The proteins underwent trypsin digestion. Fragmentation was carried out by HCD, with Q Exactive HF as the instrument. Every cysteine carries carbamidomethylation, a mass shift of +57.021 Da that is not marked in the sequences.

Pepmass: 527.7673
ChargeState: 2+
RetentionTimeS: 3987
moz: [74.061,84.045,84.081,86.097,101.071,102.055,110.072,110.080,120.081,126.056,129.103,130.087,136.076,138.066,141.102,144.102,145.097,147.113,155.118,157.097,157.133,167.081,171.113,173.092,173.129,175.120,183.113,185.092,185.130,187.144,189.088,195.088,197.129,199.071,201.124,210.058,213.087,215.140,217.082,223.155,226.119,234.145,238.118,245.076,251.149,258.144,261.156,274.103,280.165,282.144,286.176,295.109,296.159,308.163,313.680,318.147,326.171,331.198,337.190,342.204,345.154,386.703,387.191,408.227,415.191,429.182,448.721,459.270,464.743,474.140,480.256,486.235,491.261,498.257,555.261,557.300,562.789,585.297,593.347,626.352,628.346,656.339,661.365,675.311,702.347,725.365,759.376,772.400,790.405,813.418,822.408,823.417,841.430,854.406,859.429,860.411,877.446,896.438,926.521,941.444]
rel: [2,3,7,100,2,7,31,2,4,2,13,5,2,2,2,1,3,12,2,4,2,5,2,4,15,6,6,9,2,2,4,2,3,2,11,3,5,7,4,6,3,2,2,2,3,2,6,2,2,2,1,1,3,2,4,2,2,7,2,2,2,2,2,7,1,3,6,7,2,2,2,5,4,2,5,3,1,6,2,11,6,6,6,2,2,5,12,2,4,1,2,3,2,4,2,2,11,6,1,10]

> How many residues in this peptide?
Its length is 9 residues.

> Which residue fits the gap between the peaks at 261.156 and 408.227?
That is a gap of 147.071, so it matches phenylalanine (F) (residue mass 147.068).

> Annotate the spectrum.
86.097 (imm. L/I); 173.129 (a2+); 129.103 (y1-H2O+); 147.113 (y1+); 201.124 (b2+); 877.446 (y8-CH4SO+); 941.444 (y8+); 408.227 (y3+); 84.081 (imm. K-NH3); 102.055 (imm. E); 261.156 (y2+); 661.365 (y6-CH4SO+); 183.113 (b2-H2O+); 130.087 (y1-NH3+); 555.261 (y4+); 725.365 (y6+); 491.261 (y4-CH4SO+); 120.081 (imm. F); 854.406 (y7+); 84.045 (imm. E-H2O); 274.103 (int(SEG)); 387.191 (b4+); 318.147 (int(GLM[+15.9949]))

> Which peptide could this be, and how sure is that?
ISEGLM[+15.9949]FNK
Confidence: confident, 99%

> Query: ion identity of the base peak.
Peak m/z 86.097 -> imm. L/I: the immonium ion of leucine or isoleucine.